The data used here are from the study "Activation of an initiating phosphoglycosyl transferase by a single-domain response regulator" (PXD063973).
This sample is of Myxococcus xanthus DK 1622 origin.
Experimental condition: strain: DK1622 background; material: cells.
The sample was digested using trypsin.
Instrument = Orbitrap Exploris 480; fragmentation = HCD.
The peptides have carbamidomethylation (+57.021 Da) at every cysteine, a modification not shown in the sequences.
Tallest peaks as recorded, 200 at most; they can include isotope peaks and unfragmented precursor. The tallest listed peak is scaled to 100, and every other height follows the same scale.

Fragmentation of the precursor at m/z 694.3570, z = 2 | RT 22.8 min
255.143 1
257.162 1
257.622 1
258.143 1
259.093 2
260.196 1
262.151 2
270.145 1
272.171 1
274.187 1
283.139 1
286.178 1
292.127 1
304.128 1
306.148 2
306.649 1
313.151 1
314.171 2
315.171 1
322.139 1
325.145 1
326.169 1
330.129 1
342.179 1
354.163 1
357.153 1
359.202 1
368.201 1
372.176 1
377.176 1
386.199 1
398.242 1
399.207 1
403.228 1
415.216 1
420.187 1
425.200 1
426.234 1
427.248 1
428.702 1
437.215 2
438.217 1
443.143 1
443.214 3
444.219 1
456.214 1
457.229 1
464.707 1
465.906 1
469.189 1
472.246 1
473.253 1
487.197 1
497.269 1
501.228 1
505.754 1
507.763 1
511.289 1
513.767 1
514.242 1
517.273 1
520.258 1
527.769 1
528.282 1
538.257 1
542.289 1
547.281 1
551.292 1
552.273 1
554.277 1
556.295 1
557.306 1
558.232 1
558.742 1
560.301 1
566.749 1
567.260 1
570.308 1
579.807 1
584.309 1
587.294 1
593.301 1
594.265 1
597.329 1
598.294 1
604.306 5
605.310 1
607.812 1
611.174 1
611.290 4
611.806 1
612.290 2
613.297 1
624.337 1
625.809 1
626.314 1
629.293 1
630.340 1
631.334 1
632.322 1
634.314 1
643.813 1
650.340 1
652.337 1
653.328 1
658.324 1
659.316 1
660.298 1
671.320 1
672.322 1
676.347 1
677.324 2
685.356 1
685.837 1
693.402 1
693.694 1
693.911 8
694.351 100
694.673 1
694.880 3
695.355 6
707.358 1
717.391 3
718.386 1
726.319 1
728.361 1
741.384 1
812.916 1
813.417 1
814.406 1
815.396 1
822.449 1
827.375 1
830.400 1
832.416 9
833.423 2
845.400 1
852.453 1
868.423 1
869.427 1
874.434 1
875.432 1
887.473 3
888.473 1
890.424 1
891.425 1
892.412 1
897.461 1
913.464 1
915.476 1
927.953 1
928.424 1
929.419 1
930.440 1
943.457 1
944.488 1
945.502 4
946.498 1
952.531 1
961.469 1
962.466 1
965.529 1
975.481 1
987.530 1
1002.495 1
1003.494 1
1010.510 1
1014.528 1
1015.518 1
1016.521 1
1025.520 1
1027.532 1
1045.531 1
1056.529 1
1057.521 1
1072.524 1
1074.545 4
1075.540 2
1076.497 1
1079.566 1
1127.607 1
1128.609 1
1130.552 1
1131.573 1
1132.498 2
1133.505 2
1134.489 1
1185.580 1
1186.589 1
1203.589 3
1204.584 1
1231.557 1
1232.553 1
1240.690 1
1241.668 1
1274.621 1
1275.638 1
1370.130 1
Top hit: LAEEIDISNEVR [very high]
Mods: none
Chemical formula: C58H98N16O23
Explained intensity: 20%
Bonds covered: 10 of 11
Precursor neutral mass: 1386.699 Da
Residues whose order the peaks leave open: V11-R12
Labelled peaks: y2-17 = 257.16, y2 = 274.19, a3 = 286.18, b3 = 314.17, b3+i = 315.17, internal AEE = 330.13, internal EEI-18 = 354.16, y6^2 = 359.20, internal EEI = 372.18, y3-17 = 386.20, y3 = 403.23, a4 = 415.22, b4-18 = 425.20, b4 = 443.21, b4+i = 444.22, y4 = 517.27, b5 = 556.30, y5 = 604.31, y5+i = 605.31, b6 = 671.32, b6+i = 672.32, prec-18^2 = 685.36, prec-17^2 = 685.84, y6 = 717.39, y7-18 = 814.41, y7-17 = 815.40, y7 = 832.42, y7+i = 833.42, y8 = 945.50, y8+i = 946.50, y9-18 = 1056.53, y9 = 1074.55, y9+i = 1075.54, y10-18 = 1185.58, y10-18+i = 1186.59, y10 = 1203.59, y10+i = 1204.58, y11 = 1274.62